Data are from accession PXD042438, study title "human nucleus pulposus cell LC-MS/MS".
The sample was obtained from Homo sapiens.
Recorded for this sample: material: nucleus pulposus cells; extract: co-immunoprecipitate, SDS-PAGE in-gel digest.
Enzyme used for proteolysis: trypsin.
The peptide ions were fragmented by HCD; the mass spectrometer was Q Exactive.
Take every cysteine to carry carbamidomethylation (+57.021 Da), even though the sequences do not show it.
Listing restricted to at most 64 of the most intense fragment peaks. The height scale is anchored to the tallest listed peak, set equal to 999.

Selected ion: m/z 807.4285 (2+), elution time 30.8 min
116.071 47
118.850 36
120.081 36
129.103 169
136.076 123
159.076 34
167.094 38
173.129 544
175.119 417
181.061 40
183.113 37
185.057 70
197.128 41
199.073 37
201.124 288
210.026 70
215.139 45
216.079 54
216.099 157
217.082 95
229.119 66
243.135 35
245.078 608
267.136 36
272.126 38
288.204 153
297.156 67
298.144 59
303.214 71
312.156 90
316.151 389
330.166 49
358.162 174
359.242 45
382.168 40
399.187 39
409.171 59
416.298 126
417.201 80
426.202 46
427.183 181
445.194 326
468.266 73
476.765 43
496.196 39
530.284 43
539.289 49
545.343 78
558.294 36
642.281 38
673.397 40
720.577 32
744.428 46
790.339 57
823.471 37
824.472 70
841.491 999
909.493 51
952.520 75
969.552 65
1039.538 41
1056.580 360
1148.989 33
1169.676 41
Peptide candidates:
  SLDEISQPAQELKR - 99%
Modifications: none; Calculated monoisotopic mass: 1612.8420 Da; Error: +0.2 ppm; Share of listed intensity explained: 77%; Protein: Collagen alpha-3(VI) chain (COL6A3, P12111); Protein positions: 561-574; Taxon: Homo sapiens; Residues the ladder does not order: S1-L2
Marked peaks:
* 841.49 = y7+
* 245.08 = DE internal
* 173.13 = a2+
* 175.12 = y1+
* 316.15 = b3+
* 1056.58 = y9+
* 445.19 = b4+
* 201.12 = b2+
* 427.18 = b4-H2O+
* 358.16 = LDE internal
* 216.10 = SQ internal
* 416.30 = y3+
* 217.08 = DE-CO internal
* 312.16 = EIS-H2O internal
* 417.20 = a4+
* 545.34 = y4+
* 952.52 = y8-NH3+
* 303.21 = y2+
* 824.47 = y7-NH3+
* 297.16 = QPA internal
* 229.12 = LD internal
* 969.55 = y8+
* 298.14 = b3-H2O+
* 330.17 = EIS internal
* 426.20 = PAQE internal
* 744.43 = y6+
* 215.14 = EI-CO internal
* 476.77 = y8-NH3++
* 1169.68 = y10+
* 673.40 = y5+
* 183.11 = b2-H2O+
* 823.47 = y7-H2O+
* 243.14 = EI internal